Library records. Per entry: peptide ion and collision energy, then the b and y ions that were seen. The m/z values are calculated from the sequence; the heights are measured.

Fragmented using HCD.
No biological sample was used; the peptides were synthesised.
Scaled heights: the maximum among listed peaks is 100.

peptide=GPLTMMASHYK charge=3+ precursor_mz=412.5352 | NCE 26
BEGIN PEAKS
147.113, 9% [y1]
155.081, 71% [b2]
224.121, 3% [y3(2+)]
267.637, 4% [y4(2+)]
268.166, 12% [b3]
303.156, 8% [y5(2+)]
310.176, 19% [y2]
368.676, 12% [y6(2+)]
369.213, 9% [b4]
434.196, 25% [y7(2+)]
447.235, 12% [y3]
484.720, 40% [y8(2+)]
500.254, 6% [b5]
534.267, 37% [y4]
541.262, 34% [y9(2+)]
545.246, 2% [b10(2+)]
589.788, 2% [y10(2+)]
605.304, 80% [y5]
631.294, 2% [b6]
736.345, 100% [y6]
867.385, 44% [y7]
968.433, 18% [y8]
END PEAKS

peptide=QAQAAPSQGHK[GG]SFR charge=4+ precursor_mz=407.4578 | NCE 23
BEGIN PEAKS
200.103, 4% [b2]
328.162, 8% [b3]
386.532, 42% [y9(3+)]
394.712, 2% [y5(2+)]
399.199, 35% [b4]
409.219, 3% [y3]
410.211, 3% [y10(3+)]
423.222, 5% [y6(2+)]
470.236, 9% [b5]
487.252, 5% [y7(2+)]
530.768, 20% [y8(2+)]
579.294, 100% [y9(2+)]
614.813, 2% [y10(2+)]
650.331, 1% [y11(2+)]
651.357, 2% [y4]
845.438, 3% [y6]
END PEAKS

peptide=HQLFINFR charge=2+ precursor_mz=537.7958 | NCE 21
BEGIN PEAKS
175.119, 3% [y1]
266.125, 80% [b2]
322.187, 3% [y2]
348.695, 2% [y5(2+)]
379.209, 16% [b3]
436.230, 8% [y3]
469.266, 23% [y7(2+)]
526.277, 6% [b4]
549.314, 10% [y4]
639.361, 3% [b5]
696.383, 27% [y5]
753.404, 2% [b6]
809.467, 100% [y6]
900.473, 1% [b7]
937.525, 49% [y7]
END PEAKS

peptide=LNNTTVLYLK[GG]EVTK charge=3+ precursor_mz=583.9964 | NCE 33
BEGIN PEAKS
147.113, 16% [y1]
228.134, 25% [b2]
248.160, 26% [y2]
342.177, 5% [b3]
347.229, 15% [y3]
359.708, 2% [y5(2+)]
416.250, 12% [y6(2+)]
443.225, 5% [b4]
476.271, 33% [y4]
497.782, 17% [y7(2+)]
544.273, 5% [b5]
554.324, 8% [y8(2+)]
643.341, 15% [b6]
704.906, 2% [y11(2+)]
718.409, 96% [y5]
756.425, 6% [b7]
761.927, 3% [y12(2+)]
831.493, 87% [y6]
919.488, 3% [b8]
994.557, 100% [y7]
1107.641, 58% [y8]
1206.709, 17% [y9]
1307.757, 12% [y10]
1408.805, 4% [y11]
END PEAKS